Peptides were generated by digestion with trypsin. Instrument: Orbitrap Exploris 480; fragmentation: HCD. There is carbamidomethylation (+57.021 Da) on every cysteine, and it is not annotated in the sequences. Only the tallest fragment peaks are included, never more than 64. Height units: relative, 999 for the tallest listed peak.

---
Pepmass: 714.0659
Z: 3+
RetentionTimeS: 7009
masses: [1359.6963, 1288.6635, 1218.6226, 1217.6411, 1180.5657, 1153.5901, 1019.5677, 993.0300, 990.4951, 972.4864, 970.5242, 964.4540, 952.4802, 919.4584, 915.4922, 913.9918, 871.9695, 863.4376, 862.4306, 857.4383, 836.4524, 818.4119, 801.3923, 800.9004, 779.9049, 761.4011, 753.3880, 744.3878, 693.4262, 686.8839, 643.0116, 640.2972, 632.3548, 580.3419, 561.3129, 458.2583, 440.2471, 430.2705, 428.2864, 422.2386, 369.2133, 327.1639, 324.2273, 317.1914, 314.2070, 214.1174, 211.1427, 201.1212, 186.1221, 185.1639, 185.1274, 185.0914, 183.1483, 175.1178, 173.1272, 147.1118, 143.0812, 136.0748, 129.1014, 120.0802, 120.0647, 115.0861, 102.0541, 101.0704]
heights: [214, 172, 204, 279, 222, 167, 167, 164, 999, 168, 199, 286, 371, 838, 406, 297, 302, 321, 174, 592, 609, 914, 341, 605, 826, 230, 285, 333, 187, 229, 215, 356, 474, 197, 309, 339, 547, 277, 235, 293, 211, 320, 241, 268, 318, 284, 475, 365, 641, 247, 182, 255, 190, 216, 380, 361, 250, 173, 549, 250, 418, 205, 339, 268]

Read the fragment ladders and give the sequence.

The 3+ precursor ion, m/z 714.0659, has neutral mass 2139.176 Da.

y series, reading in from the C-terminus, initial value water plus a proton (19.018):
y1 175.1178: +156.1000 = R
y3 317.1914: +142.0736 = perhaps A + A
y4 430.2705: +113.0791 = L/I
y5 561.3129: +131.0424 = M
y6 632.3548: +71.0419 = A
y7 761.4011: +129.0463 = E
y8 818.4119: +57.0108 = G
y9 919.4584: +101.0465 = T
y10 990.4951: +71.0367 = A
y? 1217.6411: +227.1460 = maybe A + R, or K + V, or L/I + N, or Q + V; order not shown
y? 1288.6635: +71.0224 = A
y? 1359.6963: +71.0328 = A
Going from the last y ion to the whole peptide (MH+): 780.49 = a stretch of undetermined residues

b ions: N-terminus first, starting mass one proton (1.007):
b2 143.0812: +142.0739 = perhaps A + A
b? 458.2583: +315.1771 = a stretch of undetermined residues

The complement of y 1359.6963 lies 323.24 from b 458.2583: a stretch of undetermined residues

That gives {142.0739}{315.1771}{323.24}AA{227.1460}ATGEAML{142.0736}R; these steps do not settle the rest. Mass does not tell L from I, so L stands for either.

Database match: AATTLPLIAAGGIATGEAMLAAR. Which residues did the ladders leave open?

- AA: calculated 142.074, observed 142.0739
- TTL: calculated 315.179, observed 315.1771
- PLI: calculated 323.221, observed 323.24
- GGI: calculated 227.127, observed 227.1460
- AA: calculated 142.074, observed 142.0736
Calculated mass 2139.172 Da; observed 2139.176 Da.

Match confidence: very strong, 99%
Ions assigned: 175.12 = y1 | 317.19 = y3 | 430.27 = y4 | 561.31 = y5 | 632.35 = y6 | 761.40 = y7 | 818.41 = y8 | 919.46 = y9 | 990.50 = y10 | 1217.64 = y13 | 1288.66 = y14 | 1359.70 = y15 | 143.08 = b2 | 458.26 = b5 | 801.39 = y8-NH3 | 972.49 = y10-H2O | 327.16 = b4-H2O | 440.25 = b5-H2O | 1019.57 = b12-H2O | 115.09 = a2 | 324.23 = internal-LPL | 102.05 = imm. E